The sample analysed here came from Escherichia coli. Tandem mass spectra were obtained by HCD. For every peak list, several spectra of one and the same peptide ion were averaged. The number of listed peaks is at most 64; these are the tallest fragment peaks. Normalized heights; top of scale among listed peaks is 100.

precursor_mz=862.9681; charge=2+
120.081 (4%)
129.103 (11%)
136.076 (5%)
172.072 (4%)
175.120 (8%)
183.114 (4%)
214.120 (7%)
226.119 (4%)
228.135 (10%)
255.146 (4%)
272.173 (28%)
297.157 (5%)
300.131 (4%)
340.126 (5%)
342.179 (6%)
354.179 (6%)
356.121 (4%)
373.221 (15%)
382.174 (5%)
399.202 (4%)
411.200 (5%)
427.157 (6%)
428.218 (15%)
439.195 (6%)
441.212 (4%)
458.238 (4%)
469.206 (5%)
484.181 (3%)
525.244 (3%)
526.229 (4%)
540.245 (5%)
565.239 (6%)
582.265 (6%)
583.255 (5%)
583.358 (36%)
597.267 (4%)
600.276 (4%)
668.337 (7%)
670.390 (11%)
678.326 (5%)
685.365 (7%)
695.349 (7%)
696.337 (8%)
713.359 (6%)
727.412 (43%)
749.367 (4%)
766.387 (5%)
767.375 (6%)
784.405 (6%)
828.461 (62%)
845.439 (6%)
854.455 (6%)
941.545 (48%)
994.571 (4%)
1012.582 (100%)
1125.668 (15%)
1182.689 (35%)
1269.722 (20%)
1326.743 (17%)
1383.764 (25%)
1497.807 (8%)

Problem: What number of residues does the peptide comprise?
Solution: The peptide has 19 residues.

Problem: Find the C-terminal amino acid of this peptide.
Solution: Residue: arginine (R).

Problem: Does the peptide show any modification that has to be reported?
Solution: The answer is no.

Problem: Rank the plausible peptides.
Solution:
* AGVNGGSGIALTGSPITPR	99%

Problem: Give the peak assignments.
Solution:
m/z 172.07: internal-NG
m/z 175.12: y1+
m/z 214.12: internal-VN
m/z 228.14: b3+
m/z 255.15: y2-NH3+
m/z 272.17: y2+
m/z 342.18: b4+
m/z 373.22: y3+
m/z 382.17: b5-NH3+
m/z 399.20: b5+
m/z 439.20: b6-NH3+
m/z 525.24: b7-H2O+
m/z 526.23: b7-NH3+
m/z 582.27: b8-H2O+
m/z 583.26: b8-NH3+
m/z 583.36: y5+
m/z 600.28: b8+
m/z 670.39: y6+
m/z 685.37: a9+
m/z 695.35: b9-H2O+
m/z 696.34: b9-NH3+
m/z 713.36: b9+
m/z 727.41: y7+
m/z 766.39: b10-H2O+
m/z 767.38: b10-NH3+
m/z 784.41: b10+
m/z 828.46: y8+
m/z 854.46: precursor-NH3++
m/z 941.55: y9+
m/z 994.57: y10-H2O+
m/z 1012.58: y10+
m/z 1125.67: y11+
m/z 1182.69: y12+
m/z 1269.72: y13+
m/z 1326.74: y14+
m/z 1383.76: y15+
m/z 1497.81: y16+